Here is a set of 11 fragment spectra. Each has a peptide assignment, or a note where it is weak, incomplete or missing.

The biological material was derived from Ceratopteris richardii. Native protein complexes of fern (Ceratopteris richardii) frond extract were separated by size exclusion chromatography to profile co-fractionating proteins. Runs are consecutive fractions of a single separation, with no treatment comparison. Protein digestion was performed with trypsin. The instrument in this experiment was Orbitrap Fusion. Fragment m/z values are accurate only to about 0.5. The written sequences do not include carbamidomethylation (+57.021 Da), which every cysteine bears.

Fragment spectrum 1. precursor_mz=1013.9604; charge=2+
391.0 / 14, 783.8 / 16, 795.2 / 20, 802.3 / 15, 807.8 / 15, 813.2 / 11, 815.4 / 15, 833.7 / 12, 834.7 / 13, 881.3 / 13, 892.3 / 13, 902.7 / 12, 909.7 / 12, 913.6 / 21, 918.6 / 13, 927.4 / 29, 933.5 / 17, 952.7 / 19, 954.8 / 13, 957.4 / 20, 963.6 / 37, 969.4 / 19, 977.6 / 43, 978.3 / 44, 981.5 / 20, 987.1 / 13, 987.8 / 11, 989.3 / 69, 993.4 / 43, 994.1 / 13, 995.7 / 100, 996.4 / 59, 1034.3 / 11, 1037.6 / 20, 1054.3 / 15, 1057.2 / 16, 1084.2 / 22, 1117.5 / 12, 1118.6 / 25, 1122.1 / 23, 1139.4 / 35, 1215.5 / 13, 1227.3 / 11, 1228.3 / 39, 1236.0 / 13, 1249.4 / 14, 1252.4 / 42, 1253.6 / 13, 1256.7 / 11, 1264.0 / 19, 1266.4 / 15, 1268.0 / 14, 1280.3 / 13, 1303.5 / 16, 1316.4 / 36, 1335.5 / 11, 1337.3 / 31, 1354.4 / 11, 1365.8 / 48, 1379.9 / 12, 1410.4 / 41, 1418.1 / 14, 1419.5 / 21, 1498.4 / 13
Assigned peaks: 391.0 y3, 892.3 y9, 1252.4 y12, 1365.8 y13, 957.4 y18++, 1117.5 b10-H2O, 1118.6 b10-NH3
Proposed sequence: IGSQYILNMDNGDGSAESR, fair, 65%
Neutral mass: 2025.906 Da

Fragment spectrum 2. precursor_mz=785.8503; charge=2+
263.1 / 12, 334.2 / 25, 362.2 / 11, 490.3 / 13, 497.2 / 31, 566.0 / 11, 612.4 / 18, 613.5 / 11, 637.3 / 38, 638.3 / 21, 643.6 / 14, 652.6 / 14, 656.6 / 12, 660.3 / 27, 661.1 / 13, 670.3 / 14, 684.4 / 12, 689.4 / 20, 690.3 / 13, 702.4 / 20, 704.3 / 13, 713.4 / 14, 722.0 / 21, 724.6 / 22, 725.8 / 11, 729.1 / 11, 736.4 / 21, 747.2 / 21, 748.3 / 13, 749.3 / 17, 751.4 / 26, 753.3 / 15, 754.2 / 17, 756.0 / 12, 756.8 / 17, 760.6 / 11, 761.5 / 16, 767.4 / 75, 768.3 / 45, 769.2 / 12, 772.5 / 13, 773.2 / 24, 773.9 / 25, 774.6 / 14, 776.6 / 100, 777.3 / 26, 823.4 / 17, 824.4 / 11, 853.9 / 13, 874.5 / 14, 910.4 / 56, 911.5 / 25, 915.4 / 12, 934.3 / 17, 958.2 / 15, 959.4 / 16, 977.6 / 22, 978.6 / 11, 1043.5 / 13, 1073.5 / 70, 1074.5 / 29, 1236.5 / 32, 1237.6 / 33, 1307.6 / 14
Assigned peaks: 362.2 y3, 490.3 y4, 637.3 y5, 736.4 y6, 823.4 y7, 910.4 y8, 1073.5 y9, 1236.5 y10, 1307.6 y11, 263.1 b2, 334.2 b3, 497.2 b4, 660.3 b5, 747.2 b6, 915.4 b8-H2O, 776.6 parent-H2O++, 661.1 b5 isotope, 748.3 b6 isotope, 824.4 y7 isotope, 911.5 y8 isotope, 1074.5 y9 isotope
Proposed sequence: M[+15.9949]DAYYSSVFQNTK at M+1, firm, 99%
Formula: C69H100N16O24S | Calculated mass: 1568.6817 Da | Neutral mass: 1569.686 Da (M+1 peak)

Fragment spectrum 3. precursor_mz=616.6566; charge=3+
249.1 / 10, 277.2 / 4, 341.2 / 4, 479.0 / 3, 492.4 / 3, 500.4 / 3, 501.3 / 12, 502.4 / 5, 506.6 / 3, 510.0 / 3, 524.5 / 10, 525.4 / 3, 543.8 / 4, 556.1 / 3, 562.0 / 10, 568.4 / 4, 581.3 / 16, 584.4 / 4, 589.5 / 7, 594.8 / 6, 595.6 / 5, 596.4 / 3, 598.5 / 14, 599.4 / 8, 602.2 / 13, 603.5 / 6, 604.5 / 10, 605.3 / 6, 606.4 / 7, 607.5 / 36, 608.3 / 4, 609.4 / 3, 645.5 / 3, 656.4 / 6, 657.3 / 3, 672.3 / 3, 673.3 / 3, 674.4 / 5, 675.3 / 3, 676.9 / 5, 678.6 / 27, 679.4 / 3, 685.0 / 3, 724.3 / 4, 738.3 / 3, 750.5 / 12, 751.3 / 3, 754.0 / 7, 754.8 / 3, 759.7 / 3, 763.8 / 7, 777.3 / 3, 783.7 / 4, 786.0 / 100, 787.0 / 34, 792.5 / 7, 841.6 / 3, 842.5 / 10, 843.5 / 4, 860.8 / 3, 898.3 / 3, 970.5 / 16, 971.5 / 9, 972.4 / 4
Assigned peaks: 656.4 y5, 676.9 y11++, 750.5 y12++, 786.0 y13++, 524.5 y13+++, 562.0 y14+++, 277.2 b2, 249.1 a2, 581.3 a5, 657.3 y5 isotope
Proposed sequence: YLAM[+15.9949]NNLLIEFHQPK at M+1, firm, 99%
Formula: C85H131N21O23S | Calculated mass: 1845.9447 Da | Neutral mass: 1846.948 Da (M+1 peak)

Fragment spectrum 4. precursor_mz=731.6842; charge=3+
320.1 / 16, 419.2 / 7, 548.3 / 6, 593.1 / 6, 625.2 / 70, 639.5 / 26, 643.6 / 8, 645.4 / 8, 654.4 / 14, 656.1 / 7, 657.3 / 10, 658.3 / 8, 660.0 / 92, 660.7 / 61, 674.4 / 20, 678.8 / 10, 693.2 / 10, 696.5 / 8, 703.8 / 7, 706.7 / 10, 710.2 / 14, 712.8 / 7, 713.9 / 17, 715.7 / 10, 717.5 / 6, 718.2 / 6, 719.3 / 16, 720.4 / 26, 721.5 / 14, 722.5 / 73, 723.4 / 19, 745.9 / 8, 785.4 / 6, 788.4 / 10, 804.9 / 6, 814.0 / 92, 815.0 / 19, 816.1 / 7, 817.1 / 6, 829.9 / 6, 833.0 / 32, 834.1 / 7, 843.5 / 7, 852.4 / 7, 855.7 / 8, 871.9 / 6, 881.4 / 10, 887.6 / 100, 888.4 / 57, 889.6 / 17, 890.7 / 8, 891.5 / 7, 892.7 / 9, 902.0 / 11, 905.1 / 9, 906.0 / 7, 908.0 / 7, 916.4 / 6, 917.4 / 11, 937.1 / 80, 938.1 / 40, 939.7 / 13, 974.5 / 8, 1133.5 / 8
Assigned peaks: 657.3 y12++, 785.4 y15++, 814.0 y16++, 887.6 y17++, 937.1 y18++, 693.2 y20+++, 320.1 b3, 419.2 b4, 804.9 y16-H2O++, 548.3 b5-H2O, 745.9 b15-H2O++, 852.4 a9, 625.2 y18+++ or b13++
Proposed sequence: DGFVM[+15.9949]GEGAGVLVMESLEHAK at M+1, fair, 65%; or DGFVMGEGAGVLVM[+15.9949]ESLEHAK at M+1, speculative, 5%
Same sequence; the site is what is uncertain.
Neutral mass: 2192.031 Da (M+1 peak)

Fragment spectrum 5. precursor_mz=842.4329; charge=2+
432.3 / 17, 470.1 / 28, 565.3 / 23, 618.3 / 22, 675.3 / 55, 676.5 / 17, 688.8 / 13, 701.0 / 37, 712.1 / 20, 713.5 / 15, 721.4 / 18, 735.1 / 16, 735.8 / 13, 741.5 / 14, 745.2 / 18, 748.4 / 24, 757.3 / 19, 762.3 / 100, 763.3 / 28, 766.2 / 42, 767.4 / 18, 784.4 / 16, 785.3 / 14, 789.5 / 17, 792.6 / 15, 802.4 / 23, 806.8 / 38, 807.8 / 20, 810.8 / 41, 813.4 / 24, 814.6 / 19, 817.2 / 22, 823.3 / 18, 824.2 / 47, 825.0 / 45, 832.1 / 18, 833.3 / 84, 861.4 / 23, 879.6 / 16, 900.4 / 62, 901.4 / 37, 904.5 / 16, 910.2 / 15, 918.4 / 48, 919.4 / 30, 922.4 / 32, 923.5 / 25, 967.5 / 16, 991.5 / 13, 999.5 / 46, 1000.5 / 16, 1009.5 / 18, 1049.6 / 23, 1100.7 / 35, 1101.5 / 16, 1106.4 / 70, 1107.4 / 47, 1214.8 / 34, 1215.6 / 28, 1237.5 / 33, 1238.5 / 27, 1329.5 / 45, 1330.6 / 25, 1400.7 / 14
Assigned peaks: 565.3 y5, 712.1 y6, 813.4 y7, 900.4 y8, 999.5 y9, 1100.7 y10, 1214.8 y11, 1329.5 y12, 470.1 b5, 784.4 b8, 833.3 parent-H2O++, 901.4 y8 isotope, 1000.5 y9 isotope, 1215.6 y11 isotope, 1330.6 y12 isotope
Proposed sequence: PSGIDNTVSTFGYVVK, firm, 99%
Formula: C76H118N18O25 | Calculated mass: 1682.8516 Da | Precursor mass error: -0.2 ppm | Neutral mass: 1682.851 Da

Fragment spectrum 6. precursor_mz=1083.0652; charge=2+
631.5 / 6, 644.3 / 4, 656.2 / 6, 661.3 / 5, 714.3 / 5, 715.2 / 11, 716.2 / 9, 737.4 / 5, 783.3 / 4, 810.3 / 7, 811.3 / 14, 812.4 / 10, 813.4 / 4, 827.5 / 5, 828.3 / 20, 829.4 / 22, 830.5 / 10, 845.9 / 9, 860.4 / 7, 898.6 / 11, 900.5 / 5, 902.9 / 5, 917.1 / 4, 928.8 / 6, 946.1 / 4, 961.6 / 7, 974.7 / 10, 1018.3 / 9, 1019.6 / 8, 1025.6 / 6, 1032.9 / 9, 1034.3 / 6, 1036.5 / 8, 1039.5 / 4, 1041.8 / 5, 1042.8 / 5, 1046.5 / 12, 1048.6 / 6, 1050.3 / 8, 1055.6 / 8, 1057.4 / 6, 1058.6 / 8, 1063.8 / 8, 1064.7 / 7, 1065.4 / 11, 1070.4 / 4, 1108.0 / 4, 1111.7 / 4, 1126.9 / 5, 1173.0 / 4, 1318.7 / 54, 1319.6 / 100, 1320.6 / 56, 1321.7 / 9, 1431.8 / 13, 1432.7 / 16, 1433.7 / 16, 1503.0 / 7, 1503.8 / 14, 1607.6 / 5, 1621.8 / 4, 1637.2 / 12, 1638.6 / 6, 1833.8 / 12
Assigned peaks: 961.6 y9, 1318.7 y12, 1431.8 y13, 1503.0 y14, 974.7 y18++, 845.9 b8, 1055.6 b10, 1637.2 b15, 827.5 b8-H2O
Proposed sequence: NTFANLALPLFSM[+15.9949]AEPVSPK at M+2, good, 90%
Formula: C99H155N23O29S | Calculated mass: 2162.1082 Da | Neutral mass: 2164.116 Da (M+2 peak)

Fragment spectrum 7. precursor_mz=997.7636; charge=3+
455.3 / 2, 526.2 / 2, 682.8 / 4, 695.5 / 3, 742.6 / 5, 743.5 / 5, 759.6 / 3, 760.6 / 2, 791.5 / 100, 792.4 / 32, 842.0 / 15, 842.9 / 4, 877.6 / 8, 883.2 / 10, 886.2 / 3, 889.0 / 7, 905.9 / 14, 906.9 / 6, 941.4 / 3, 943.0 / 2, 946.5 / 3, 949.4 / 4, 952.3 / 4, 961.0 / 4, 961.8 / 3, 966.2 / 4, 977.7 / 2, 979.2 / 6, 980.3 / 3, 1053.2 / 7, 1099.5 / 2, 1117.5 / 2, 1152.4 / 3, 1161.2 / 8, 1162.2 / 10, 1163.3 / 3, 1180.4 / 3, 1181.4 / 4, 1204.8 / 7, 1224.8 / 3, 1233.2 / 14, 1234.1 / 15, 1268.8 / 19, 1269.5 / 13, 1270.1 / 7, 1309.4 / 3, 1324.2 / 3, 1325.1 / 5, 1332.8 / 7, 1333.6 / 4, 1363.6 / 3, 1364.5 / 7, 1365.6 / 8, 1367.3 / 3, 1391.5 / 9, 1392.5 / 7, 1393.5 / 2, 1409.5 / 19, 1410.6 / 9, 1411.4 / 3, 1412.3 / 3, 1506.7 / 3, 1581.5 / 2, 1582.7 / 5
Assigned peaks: 791.5 y13++, 877.6 y15++, 1053.2 y18++, 1117.5 y19++, 1161.2 y20++, 1204.8 y21++, 1233.2 y22++, 1268.8 y23++, 1332.8 y24++, 455.3 b3, 526.2 b4, 1180.4 b10, 1409.5 b13, 1506.7 b14, 1391.5 b13-H2O, 842.0 y14++ or b16-H2O++, 883.2 y24-NH3+++ or y24-H2O+++, 905.9 y16++ or b17-H2O++, 1392.5 b13-H2O isotope, 1410.6 b13 isotope
Proposed sequence: YYQAGSSEMYGATPPPQDENTM[+15.9949]FHPR at M+1, firm, 98%
Formula: C130H184N34O44S2 | Calculated mass: 2989.2647 Da | Neutral mass: 2990.269 Da (M+1 peak)

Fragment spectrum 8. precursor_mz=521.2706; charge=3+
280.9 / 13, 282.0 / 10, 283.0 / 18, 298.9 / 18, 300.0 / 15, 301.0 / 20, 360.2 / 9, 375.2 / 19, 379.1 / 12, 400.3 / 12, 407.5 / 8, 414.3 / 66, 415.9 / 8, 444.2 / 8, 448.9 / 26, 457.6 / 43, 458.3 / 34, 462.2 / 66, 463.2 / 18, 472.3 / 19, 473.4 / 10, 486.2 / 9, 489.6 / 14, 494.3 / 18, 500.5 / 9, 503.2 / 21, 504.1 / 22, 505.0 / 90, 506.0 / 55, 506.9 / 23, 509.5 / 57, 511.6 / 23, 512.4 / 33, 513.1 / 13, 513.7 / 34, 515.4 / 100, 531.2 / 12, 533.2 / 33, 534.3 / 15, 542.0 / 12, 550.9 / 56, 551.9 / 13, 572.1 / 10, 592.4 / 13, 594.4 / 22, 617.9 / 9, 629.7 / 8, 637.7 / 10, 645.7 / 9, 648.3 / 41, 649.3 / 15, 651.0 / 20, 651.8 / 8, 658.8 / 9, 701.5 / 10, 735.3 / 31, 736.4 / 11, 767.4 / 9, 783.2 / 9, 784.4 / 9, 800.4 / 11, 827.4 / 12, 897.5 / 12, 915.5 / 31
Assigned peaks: 375.2 y3, 462.2 y4, 533.2 y5, 648.3 y6, 735.3 y7, 592.4 y11++, 379.1 b3, 827.4 b7, 414.3 b7++, 457.6 b8++, 550.9 b10++, 594.4 b11++, 637.7 b12++, 444.2 y4-H2O, 463.2 y4 isotope, 534.3 y5 isotope, 649.3 y6 isotope, 736.4 y7 isotope
Proposed sequence: KLHYGDLSDASSLR, firm, 99%
Formula: C67H108N20O23 | Calculated mass: 1560.7896 Da | Precursor mass error: +0.2 ppm | Neutral mass: 1560.790 Da | Specificity: one end was not made by the enzyme

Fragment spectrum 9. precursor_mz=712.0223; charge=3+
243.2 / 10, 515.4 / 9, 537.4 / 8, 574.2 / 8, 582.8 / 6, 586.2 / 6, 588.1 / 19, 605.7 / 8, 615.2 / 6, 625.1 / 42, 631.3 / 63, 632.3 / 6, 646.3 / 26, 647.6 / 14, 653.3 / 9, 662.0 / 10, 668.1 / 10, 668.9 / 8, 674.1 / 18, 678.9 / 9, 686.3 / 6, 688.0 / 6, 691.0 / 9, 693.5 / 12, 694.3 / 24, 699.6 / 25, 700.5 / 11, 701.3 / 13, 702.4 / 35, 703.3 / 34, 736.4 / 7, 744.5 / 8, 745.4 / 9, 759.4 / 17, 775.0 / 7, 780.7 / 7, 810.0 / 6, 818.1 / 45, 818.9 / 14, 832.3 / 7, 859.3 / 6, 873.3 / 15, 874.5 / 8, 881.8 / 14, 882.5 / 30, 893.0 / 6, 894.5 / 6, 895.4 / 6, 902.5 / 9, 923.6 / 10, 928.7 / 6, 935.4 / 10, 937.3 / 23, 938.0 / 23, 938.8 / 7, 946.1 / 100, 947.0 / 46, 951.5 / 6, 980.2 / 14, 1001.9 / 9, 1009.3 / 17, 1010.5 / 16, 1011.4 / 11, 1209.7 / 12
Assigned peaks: 515.4 y4, 646.3 y5, 759.4 y6, 537.4 y9++, 588.1 y10++, 818.1 y14++, 881.8 y15++, 946.1 y16++, 631.3 y16+++, 674.1 y17+++, 243.2 b2, 586.2 b5, 701.3 b6, 688.0 b12++, 744.5 b13++, 810.0 b14++, 923.6 b16++, 980.2 b17++, 625.1 y16-H2O+++, 678.9 b12-H2O++
Proposed sequence: IEQQSDEETKGEIMQVLR at M+1, firm, 99%
Formula: C88H149N25O34S | Calculated mass: 2132.0419 Da | Neutral mass: 2133.045 Da (M+1 peak)

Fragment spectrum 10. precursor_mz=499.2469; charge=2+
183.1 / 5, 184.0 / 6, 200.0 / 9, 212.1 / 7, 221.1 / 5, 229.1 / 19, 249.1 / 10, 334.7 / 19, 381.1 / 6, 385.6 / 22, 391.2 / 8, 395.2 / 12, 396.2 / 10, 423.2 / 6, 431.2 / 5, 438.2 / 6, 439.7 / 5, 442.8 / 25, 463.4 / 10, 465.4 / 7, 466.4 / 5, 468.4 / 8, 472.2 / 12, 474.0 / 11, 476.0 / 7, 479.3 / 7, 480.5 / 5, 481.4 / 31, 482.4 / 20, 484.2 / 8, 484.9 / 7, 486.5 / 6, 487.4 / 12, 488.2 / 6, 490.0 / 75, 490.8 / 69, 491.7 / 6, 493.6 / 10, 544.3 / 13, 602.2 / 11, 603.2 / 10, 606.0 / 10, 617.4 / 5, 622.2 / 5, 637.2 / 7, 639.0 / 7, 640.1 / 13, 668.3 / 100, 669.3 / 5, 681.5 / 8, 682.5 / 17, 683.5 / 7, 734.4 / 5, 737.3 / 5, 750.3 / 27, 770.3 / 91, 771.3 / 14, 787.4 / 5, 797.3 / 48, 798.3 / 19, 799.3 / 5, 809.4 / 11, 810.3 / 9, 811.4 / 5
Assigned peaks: 423.2 y3, 668.3 y5, 334.7 y5++, 797.3 y6, 463.4 y7++, 200.0 b2, 737.3 b6, 183.1 b2-NH3, 490.0 parent-H2O++, 669.3 y5 isotope, 798.3 y6 isotope
Proposed sequence: AQENMYIK at M+1, firm, 98%
Formula: C43H69N11O14S | Calculated mass: 995.4746 Da | Neutral mass: 996.479 Da (M+1 peak)

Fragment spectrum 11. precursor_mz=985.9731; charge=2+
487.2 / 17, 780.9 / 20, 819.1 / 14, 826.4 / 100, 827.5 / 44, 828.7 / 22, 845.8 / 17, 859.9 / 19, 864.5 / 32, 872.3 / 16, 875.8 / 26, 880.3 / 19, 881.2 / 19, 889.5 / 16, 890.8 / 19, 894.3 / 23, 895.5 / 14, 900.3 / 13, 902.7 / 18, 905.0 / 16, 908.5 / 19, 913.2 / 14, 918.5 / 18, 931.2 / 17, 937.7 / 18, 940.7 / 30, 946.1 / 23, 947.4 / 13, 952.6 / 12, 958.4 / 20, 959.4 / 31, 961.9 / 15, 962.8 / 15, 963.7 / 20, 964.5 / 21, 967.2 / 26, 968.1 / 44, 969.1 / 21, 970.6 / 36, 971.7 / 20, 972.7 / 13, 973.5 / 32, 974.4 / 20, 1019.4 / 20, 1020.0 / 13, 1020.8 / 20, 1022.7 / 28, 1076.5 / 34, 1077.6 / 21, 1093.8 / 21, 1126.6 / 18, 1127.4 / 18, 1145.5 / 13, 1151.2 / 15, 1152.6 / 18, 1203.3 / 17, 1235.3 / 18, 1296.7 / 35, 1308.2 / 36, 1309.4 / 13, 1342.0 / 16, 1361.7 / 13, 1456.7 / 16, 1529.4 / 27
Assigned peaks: 487.2 y4, 826.4 y7, 1076.5 y9, 1296.7 y11, 1456.7 y12, 894.3 b8, 827.5 y7 isotope, 1077.6 y9 isotope
Proposed sequence: LVDADCGYSYPEILQAR at M+1, tentative, 50%; or LVDADCGYSYPELLQAR at M+1, speculative, 30%
I/L variants: identical fragment masses.
Neutral mass: 1969.932 Da (M+1 peak)